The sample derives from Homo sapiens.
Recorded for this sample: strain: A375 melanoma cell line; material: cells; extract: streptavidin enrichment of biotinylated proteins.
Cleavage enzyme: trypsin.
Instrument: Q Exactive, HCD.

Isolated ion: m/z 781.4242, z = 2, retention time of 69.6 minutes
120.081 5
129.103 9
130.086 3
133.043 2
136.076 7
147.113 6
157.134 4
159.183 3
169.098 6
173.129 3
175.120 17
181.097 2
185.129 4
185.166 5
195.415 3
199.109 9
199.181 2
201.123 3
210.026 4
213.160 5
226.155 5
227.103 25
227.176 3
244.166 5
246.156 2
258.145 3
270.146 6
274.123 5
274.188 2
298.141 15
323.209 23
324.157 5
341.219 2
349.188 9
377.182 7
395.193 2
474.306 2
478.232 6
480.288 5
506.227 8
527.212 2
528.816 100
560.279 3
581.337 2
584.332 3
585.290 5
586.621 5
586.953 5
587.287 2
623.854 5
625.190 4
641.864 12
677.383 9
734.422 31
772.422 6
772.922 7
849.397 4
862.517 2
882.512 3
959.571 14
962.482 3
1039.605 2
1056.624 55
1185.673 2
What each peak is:
- 175.120: y1
- 274.188: y2
- 474.306: y4
- 734.422: y6
- 862.517: y7
- 959.571: y8
- 480.288: y8++
- 1056.624: y9
- 528.816: y9++
- 1185.673: y10
- 641.864: y11++
- 677.383: y12++
- 377.182: b4
- 506.227: b5
- 1039.605: y9-NH3
- 584.332: y10-H2O++
- 181.097: a2
- 349.188: a4
- 478.232: a5
- 772.422: precursor-H2O++
- 169.098: internal-PA
- 173.129: internal-SL-CO
- 185.166: internal-LV-CO
- 199.109: internal-PE-CO
- 201.123: internal-SL
- 213.160: internal-LV
- 226.155: internal-PK
- 227.103: internal-PE
- 298.141: internal-APE
- 323.209: internal-PPK
- 324.157: internal-PEP
- 395.193: internal-PAPE
- 136.076: imm Y
- 772.922: precursor-H2O++ iso1
Call: (pyro)-QPAPEPPKPYSLVR (prob. 99%)
PTMs: cyclisation to pyroglutamate on the N-terminus
Calculated monoisotopic mass: 1560.8300 Da
Mass error: +2.4 ppm
Matched intensity: 78%
Backbone bonds with an ion: 10 of 13
Order not shown by the fragments: Q1-P2, P9-Y10, S11-L12